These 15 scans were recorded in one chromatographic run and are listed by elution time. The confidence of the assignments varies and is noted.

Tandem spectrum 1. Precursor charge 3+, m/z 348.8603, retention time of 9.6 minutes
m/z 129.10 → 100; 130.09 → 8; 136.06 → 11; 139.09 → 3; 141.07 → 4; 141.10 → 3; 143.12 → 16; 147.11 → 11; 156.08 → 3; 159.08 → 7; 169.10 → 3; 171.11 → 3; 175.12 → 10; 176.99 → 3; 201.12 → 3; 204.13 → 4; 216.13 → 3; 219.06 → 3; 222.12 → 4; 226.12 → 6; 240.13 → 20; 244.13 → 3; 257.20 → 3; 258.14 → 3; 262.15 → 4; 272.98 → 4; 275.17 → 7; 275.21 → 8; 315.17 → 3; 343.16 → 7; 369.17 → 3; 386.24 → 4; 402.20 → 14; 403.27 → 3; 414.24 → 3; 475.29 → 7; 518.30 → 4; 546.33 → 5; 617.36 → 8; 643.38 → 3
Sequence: SKDAPAAEKK (0.99)
Intensity explained: 51%
Bond coverage: 6 of 9
What each peak is: y1 = 147.11; y2 = 275.21; y4 = 475.29; y5 = 546.33; y6 = 643.38; b2 = 216.13; b4 = 402.20; y1-H2O = 129.10; y1-NH3 = 130.09; y2-H2O = 257.20; y3-H2O = 386.24

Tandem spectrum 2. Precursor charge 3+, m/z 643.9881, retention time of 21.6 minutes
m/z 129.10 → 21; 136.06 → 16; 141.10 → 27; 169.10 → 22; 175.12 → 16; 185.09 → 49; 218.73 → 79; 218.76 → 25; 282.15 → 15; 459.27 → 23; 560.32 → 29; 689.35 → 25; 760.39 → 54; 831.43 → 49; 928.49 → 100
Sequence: TTAGEAATPTTPAAETGLNR (0.90)
Intensity explained: 72%
Bond coverage: 7 of 19
What each peak is: y1 = 175.12; y4 = 459.27; y5 = 560.32; y6 = 689.35; y7 = 760.39; y8 = 831.43; y9 = 928.49; b2-H2O = 185.09; internal-PA-CO = 141.10; internal-PA = 169.10

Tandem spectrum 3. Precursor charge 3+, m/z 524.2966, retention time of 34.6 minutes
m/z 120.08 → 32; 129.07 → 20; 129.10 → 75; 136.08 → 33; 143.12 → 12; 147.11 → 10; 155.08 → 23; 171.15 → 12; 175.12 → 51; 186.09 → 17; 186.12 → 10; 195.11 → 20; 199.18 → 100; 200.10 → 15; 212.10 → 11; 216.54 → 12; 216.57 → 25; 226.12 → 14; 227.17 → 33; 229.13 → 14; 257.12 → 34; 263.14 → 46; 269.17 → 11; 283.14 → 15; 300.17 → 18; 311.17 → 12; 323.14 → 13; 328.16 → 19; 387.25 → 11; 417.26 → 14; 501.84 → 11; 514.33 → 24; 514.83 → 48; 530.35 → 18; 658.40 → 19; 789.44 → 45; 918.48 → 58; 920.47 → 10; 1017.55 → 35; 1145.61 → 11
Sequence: LLAGAGAVEMQLNKR (0.99)
Intensity explained: 44%
Bond coverage: 9 of 14
What each peak is: y1 = 175.12; y3 = 417.26; y4 = 530.35; y5 = 658.40; y6 = 789.44; y7 = 918.48; y8 = 1017.55; y10 = 1145.61; b2 = 227.17; a2 = 199.18; internal-GAG = 186.09; internal-AGA = 200.10; internal-AGAG = 257.12

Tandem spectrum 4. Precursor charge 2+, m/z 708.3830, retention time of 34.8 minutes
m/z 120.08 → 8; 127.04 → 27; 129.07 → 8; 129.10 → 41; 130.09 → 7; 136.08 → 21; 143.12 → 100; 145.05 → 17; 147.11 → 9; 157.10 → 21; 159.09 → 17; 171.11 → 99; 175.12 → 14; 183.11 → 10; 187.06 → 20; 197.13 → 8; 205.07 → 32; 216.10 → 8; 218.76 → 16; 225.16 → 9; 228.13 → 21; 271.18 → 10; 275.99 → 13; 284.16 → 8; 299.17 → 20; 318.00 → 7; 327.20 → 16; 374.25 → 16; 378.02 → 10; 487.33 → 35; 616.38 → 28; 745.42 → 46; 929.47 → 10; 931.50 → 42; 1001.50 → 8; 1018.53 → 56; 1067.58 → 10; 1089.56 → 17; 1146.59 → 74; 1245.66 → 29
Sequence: AVVGASWEEIRAK (0.99)
Intensity explained: 72%
Bond coverage: 10 of 12
What each peak is: y1 = 147.11; y3 = 374.25; y4 = 487.33; y5 = 616.38; y6 = 745.42; y7 = 931.50; y8 = 1018.53; y9 = 1089.56; y10 = 1146.59; y11 = 1245.66; b2 = 171.11; b4 = 327.20; y1-H2O = 129.10; y1-NH3 = 130.09; y8-NH3 = 1001.50; a2 = 143.12; internal-GA = 129.07; internal-VG = 157.10; internal-GAS = 216.10; internal-VGA = 228.13; immonium W = 159.09

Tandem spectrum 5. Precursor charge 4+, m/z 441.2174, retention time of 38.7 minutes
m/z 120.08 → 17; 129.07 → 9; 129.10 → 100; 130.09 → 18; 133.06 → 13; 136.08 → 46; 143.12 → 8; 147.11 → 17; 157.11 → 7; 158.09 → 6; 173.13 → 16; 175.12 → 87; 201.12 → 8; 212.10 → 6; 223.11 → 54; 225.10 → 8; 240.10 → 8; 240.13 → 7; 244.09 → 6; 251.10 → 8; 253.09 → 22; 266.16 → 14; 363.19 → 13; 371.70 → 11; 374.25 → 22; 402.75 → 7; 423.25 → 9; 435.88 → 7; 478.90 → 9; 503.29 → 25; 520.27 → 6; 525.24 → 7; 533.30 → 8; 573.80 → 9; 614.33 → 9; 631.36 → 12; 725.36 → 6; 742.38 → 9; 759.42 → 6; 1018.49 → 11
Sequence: LSYDHKGSDQQEAKR (0.99)
Intensity explained: 59%
Bond coverage: 8 of 14
What each peak is: y1 = 175.12; y3 = 374.25; y4 = 503.29; y5 = 631.36; y6 = 759.42; y9 = 1018.49; y10^2 = 573.80; b2 = 201.12; y1-H2O = 157.11; y1-NH3 = 158.09; y5-NH3 = 614.33; y6-NH3 = 742.38; y6-NH3^2 = 371.70; a2 = 173.13; internal-SY-CO = 223.11; internal-DH-CO = 225.10; internal-DQ = 244.09; internal-SY = 251.10; internal-DH = 253.09; internal-HK = 266.16; immonium Y = 136.08

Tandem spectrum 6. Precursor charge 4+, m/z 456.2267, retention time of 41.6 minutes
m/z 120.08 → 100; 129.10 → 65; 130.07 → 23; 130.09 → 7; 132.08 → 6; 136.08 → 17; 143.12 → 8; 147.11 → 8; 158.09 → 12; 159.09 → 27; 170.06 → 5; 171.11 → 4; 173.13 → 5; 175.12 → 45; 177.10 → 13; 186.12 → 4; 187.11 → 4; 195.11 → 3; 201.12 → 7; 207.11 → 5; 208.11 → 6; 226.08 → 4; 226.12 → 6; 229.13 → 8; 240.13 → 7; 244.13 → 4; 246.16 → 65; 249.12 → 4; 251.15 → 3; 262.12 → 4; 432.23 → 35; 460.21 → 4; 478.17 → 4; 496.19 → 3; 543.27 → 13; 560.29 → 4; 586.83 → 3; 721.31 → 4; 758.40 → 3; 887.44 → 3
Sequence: GGFSDKEKAVENQWAR (0.90)
Intensity explained: 61%
Bond coverage: 6 of 15
What each peak is: y1 = 175.12; y2 = 246.16; y3 = 432.23; y4 = 560.29; b3 = 262.12; b7 = 721.31; y1-NH3 = 158.09; y2-NH3 = 229.13; y3-NH3^2 = 208.11; y4-NH3 = 543.27; internal-AV-CO = 143.12; internal-AV = 171.11; internal-DK = 244.13; immonium F = 120.08; immonium W = 159.09

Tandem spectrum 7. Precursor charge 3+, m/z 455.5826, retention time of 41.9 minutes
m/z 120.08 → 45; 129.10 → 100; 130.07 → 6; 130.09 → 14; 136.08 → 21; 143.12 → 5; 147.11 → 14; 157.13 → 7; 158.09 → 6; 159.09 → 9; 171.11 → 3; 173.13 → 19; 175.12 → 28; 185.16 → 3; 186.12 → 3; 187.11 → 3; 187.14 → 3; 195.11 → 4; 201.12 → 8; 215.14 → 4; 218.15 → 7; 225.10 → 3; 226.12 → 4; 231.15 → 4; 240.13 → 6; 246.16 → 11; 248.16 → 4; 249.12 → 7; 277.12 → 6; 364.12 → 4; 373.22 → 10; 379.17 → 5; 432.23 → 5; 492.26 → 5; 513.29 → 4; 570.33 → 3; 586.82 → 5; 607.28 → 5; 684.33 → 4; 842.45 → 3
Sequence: KFELGRPAAM[Oxidation]TK (0.60)
What each peak is: y1 = 147.11; y2 = 248.16; y1-H2O = 129.10; y1-NH3 = 130.09; y6-CH4SO = 570.33; immonium F = 120.08

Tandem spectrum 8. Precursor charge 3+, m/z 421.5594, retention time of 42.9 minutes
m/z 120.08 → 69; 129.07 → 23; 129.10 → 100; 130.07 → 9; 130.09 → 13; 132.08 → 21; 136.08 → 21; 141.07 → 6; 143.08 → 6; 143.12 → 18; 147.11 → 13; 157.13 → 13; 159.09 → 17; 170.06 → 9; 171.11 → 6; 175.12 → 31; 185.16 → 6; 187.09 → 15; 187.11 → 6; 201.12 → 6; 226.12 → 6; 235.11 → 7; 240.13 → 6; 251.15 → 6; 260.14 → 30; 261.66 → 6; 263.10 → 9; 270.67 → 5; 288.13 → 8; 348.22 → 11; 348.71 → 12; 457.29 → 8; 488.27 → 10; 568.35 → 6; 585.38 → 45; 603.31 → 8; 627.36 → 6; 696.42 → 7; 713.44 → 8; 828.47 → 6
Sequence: TWFDQPGRKK (0.99)
Intensity explained: 56%
Bond coverage: 5 of 9
What each peak is: y1 = 147.11; y5 = 585.38; y6 = 713.44; y7 = 828.47; y8^2 = 488.27; b2 = 288.13; y1-H2O = 129.10; y1-NH3 = 130.09; y5-NH3 = 568.35; y6-NH3 = 696.42; y6-NH3^2 = 348.71; a2 = 260.14; immonium F = 120.08; immonium W = 159.09

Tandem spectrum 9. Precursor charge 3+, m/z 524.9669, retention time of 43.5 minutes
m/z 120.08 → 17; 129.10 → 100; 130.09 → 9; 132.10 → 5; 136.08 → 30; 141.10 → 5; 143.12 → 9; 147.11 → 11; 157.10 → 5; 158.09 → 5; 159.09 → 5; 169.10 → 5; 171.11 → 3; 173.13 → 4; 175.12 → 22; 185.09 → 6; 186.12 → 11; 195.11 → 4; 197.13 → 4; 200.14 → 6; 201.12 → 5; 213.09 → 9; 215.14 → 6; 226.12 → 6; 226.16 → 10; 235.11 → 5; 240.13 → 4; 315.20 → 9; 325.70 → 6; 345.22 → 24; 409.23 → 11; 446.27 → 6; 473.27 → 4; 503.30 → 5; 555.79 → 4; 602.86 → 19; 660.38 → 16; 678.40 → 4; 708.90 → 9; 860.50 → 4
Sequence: GVPDAKIRIYDLGR (0.90)
Intensity explained: 66%
Bond coverage: 6 of 13
What each peak is: y1 = 175.12; y3 = 345.22; y8^2 = 503.30; y10^2 = 602.86; y11^2 = 660.38; y12^2 = 708.90; b2 = 157.10; y1-NH3 = 158.09; a2 = 129.10; a3 = 226.16; internal-LG-CO = 143.12; internal-LG = 171.11; internal-PD-CO = 185.09; internal-VP = 197.13; internal-AK = 200.14; internal-PD = 213.09; immonium Y = 136.08

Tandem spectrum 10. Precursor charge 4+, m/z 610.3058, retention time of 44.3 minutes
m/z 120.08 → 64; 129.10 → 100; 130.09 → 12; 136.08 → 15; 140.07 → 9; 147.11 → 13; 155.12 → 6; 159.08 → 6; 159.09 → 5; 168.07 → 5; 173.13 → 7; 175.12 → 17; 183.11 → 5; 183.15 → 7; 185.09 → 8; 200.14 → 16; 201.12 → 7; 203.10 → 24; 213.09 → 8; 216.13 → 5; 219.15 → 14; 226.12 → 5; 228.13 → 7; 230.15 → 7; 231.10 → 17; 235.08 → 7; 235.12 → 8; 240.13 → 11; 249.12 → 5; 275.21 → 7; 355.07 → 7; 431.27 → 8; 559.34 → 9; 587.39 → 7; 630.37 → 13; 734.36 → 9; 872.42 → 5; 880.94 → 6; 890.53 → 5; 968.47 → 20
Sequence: TEFTKAPYQEHTDFLAQKQR (0.90)
Intensity explained: 37%
Bond coverage: 7 of 19
What each peak is: y1 = 175.12; y3 = 431.27; y4 = 559.34; y5 = 630.37; y7 = 890.53; y14^2 = 880.94; b2 = 231.10; y14-NH3^2 = 872.42; b2-H2O = 213.09; a2 = 203.10; immonium F = 120.08; immonium Y = 136.08

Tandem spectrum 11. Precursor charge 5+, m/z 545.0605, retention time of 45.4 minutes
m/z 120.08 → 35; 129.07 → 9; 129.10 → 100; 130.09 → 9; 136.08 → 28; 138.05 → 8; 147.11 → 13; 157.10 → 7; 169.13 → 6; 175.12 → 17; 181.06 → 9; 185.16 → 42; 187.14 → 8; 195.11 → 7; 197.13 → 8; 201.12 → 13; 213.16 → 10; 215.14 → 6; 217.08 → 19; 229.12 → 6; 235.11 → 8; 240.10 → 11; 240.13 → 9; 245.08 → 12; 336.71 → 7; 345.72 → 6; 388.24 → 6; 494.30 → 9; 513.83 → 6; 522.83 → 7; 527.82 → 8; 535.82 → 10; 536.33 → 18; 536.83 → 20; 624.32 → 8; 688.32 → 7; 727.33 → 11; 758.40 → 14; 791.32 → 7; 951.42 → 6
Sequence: LVDEQQIDFEKTFISHCGM[+15.9949]AHTR (0.60)
What each peak is: y1 = 175.12; y6 = 688.32; y7 = 791.32; b2 = 213.16; y6-CH4SO = 624.32; y7-CH4SO = 727.33; y9-CH4SO = 951.42; a2 = 185.16; immonium F = 120.08

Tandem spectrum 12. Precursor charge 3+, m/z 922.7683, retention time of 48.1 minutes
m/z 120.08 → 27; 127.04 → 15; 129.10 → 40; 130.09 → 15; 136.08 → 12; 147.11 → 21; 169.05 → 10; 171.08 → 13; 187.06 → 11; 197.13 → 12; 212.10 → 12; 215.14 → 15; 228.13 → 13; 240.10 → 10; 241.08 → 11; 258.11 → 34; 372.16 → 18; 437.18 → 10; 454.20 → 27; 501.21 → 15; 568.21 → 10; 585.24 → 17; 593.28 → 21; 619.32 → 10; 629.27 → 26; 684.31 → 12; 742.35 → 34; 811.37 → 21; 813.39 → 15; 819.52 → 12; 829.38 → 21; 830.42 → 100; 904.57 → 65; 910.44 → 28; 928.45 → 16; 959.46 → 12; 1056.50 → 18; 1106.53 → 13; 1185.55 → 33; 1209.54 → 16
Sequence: AYHEQLSVQEITSACFEPNNQMVK (0.90)
What each peak is: y1 = 147.11; y5 = 619.32; y7 = 830.42; y8 = 959.46; y9 = 1106.53; y10 = 1209.54; y12^2 = 684.31; b3 = 372.16; b4 = 501.21; b5 = 629.27; b6 = 742.35; b7 = 829.38; b8 = 928.45; b9 = 1056.50; b10 = 1185.55; b10^2 = 593.28; y1-H2O = 129.10; y1-NH3 = 130.09; y7-NH3 = 813.39; b7-H2O = 811.37; b8-H2O = 910.44; internal-IT-H2O = 197.13; internal-PN = 212.10; internal-IT = 215.14; internal-VQ = 228.13; internal-EQ-H2O = 240.10; internal-EQ = 258.11; internal-PNNQ = 454.20; internal-PNNQM = 585.24; immonium F = 120.08; immonium Y = 136.08

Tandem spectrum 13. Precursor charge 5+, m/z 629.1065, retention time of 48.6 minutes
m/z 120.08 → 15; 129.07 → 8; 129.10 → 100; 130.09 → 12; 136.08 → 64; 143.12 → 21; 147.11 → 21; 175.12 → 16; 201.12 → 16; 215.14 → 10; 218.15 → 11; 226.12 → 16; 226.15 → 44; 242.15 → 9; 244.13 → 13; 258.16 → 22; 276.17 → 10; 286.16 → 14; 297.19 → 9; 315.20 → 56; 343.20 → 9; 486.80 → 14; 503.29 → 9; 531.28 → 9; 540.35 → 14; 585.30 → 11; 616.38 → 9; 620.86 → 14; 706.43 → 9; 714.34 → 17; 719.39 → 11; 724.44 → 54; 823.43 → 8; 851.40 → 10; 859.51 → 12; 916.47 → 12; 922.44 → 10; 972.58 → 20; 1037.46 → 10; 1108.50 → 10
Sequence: AGITSDKVEDMYADAHEAIREDPSPKPAK (0.90)
Intensity explained: 65%
Bond coverage: 11 of 28
What each peak is: y1 = 147.11; y2 = 218.15; y3 = 315.20; y5 = 540.35; y7 = 724.44; y13^2 = 719.39; y15^2 = 823.43; y17^2 = 916.47; b2 = 129.07; b3 = 242.15; b4 = 343.20; y1-H2O = 129.10; y1-NH3 = 130.09; y2-NH3 = 201.12; y3-H2O = 297.19; y7-H2O = 706.43; internal-IT = 215.14; internal-PK = 226.15; internal-DK = 244.13; immonium Y = 136.08

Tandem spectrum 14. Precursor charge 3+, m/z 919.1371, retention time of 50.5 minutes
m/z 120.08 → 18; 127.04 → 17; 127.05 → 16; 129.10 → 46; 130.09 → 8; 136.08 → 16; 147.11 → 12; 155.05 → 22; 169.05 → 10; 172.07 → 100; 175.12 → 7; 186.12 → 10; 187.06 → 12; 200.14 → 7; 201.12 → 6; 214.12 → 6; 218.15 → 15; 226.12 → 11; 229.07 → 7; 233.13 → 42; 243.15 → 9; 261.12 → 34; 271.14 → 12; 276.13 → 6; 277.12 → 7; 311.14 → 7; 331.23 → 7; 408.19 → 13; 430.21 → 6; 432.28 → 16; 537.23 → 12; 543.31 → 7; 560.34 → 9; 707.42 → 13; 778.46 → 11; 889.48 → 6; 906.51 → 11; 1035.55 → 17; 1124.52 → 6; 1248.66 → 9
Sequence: GNVPYFETSAKEAINVEQAFQTIAK (0.90)
Intensity explained: 83%
Bond coverage: 11 of 24
What each peak is: y1 = 147.11; y2 = 218.15; y3 = 331.23; y4 = 432.28; y5 = 560.34; y6 = 707.42; y8 = 906.51; y9 = 1035.55; y11 = 1248.66; b2 = 172.07; b3 = 271.14; y1-H2O = 129.10; y1-NH3 = 130.09; y2-H2O = 200.14; y2-NH3 = 201.12; y5-NH3 = 543.31; y8-NH3 = 889.48; b2-NH3 = 155.05; a3 = 243.15; internal-NV-CO = 186.12; internal-NV = 214.12; internal-PY-CO = 233.13; internal-PY = 261.12; internal-FQ = 276.13; internal-FE = 277.12; internal-YF = 311.14; internal-PYF = 408.19; internal-PYFE = 537.23; immonium F = 120.08; immonium Y = 136.08

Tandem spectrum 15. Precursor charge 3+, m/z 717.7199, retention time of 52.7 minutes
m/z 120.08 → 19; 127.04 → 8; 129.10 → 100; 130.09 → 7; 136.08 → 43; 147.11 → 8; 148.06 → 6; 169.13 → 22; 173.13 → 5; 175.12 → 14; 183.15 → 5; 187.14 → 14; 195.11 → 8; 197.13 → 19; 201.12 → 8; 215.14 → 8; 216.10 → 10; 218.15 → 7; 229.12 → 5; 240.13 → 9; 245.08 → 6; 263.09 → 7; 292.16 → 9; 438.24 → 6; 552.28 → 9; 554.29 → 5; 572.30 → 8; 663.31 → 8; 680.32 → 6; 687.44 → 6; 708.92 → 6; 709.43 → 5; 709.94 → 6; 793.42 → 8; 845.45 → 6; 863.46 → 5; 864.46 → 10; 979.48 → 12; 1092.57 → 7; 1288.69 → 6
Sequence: YKNTEKVPVIDALQNGYAK (0.99)
Intensity explained: 55%
Bond coverage: 10 of 18
What each peak is: y1 = 147.11; y2 = 218.15; y4 = 438.24; y5 = 552.28; y7 = 793.42; y8 = 864.46; y9 = 979.48; y10 = 1092.57; y12 = 1288.69; b2 = 292.16; b7 = 863.46; y1-H2O = 129.10; y1-NH3 = 130.09; y2-NH3 = 201.12; y6-NH3 = 663.31; b7-H2O = 845.45; immonium Y = 136.08

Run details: Proteins were proteolysed with trypsin. Setup: Q Exactive, HCD.